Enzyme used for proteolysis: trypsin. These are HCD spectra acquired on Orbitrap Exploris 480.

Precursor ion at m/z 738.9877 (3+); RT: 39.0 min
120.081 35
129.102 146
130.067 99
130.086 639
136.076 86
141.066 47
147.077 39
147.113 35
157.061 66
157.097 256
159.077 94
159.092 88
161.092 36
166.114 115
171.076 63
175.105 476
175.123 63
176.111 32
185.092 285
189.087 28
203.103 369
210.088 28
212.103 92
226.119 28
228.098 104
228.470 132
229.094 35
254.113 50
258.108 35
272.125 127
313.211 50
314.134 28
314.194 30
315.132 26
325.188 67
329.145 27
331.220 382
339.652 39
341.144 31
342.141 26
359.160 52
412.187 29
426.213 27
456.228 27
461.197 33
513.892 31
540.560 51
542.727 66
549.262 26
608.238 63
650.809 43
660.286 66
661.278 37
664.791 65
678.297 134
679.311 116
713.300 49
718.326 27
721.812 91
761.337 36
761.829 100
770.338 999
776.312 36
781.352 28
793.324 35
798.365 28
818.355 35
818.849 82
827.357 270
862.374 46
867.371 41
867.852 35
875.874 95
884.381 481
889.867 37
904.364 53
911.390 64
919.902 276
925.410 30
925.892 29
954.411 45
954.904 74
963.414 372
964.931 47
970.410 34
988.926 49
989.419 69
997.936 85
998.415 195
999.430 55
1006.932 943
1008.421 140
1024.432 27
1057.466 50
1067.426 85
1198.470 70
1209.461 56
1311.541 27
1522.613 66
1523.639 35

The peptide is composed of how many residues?
19 residues in total.

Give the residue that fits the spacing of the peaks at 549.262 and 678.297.
The match is glutamate (E): gap 129.035, residue mass 129.043.

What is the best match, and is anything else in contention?
TTSSANNPNLMYQDECDRR
ID confidence: almost certain, 99%
Competing matches: none found

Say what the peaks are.
| m/z | ion |
|---|---|
| 136.076 | immonium Y |
| 141.066 | int. SA-H2O |
| 159.077 | int. SA |
| 161.092 | int. TS-CO |
| 166.114 | y2++ |
| 171.076 | int. TS-H2O |
| 175.105 | a2 |
| 176.111 | a2 isotope |
| 185.092 | b2-H2O |
| 189.087 | int. TS |
| 203.103 | b2 |
| 212.103 | int. NP |
| 229.094 | int. NN |
| 272.125 | b3-H2O |
| 313.211 | y2-H2O |
| 314.194 | y2-NH3 |
| 325.188 | int. PNL |
| 331.220 | y2 |
| 339.652 | y5++ |
| 359.160 | b4-H2O |
| 456.228 | int. PNLM |
| 461.197 | y7++ |
| 542.727 | y8++ |
| 549.262 | y4 |
| 660.286 | y5-H2O |
| 661.278 | y5-NH3 |
| 664.791 | y10++ |
| 678.297 | y5 |
| 713.300 | y11-NH3++ |
| 721.812 | y11++ |
| 761.337 | y12-H2O++ |
| 761.829 | y12-NH3++ |
| 770.338 | y12++ |
| 793.324 | y6 |
| 818.355 | y13-H2O++ |
| 818.849 | y13-NH3++ |
| 827.357 | y13++ |
| 875.874 | y14-NH3++ |
| 884.381 | y14++ |
| 904.364 | y7-NH3 |
| 911.390 | y15-NH3++ |
| 919.902 | y15++ |
| 954.411 | y16-H2O++ |
| 954.904 | y16-NH3++ |
| 963.414 | y16++ |
| 997.936 | y17-H2O++ |
| 998.415 | y17-NH3++ |
| 1006.932 | y17++ |
| 1057.466 | y18++ |
| 1067.426 | y8-NH3 |
| 1198.470 | y9-NH3 |
| 1311.541 | y10-NH3 |

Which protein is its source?
Probable ATP-dependent RNA helicase DDX17 (DDX17, Q92841), residues 569 to 587.